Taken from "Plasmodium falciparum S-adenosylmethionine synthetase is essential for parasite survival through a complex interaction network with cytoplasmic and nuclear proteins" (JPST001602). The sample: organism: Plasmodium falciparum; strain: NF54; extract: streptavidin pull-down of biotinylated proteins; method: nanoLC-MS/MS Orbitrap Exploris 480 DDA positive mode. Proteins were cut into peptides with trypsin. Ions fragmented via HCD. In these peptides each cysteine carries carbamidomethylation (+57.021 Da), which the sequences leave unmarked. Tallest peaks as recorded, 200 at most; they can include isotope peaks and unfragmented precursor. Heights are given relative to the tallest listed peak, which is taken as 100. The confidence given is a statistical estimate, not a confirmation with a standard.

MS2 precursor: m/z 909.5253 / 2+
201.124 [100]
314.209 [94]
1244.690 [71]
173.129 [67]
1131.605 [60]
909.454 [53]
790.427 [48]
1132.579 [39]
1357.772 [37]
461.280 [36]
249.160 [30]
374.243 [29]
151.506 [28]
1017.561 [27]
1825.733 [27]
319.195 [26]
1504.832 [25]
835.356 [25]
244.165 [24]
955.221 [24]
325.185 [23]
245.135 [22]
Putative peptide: TVLFLLNNIEQTIATK
Match confidence: 99%
Modifications: none; Chemical formula: C83H140N20O25; Calculated monoisotopic mass: 1817.0299 Da; Precursor mass error: +3.4 ppm; Precursor neutral mass: 1817.036 Da
What each peak is:
  319.195 y3
  790.427 y7
  1017.561 y9
  1131.605 y10
  1244.690 y11
  1357.772 y12
  1504.832 y13
  201.124 b2
  314.209 b3
  461.280 b4
  173.129 a2
  374.243 int(LFL)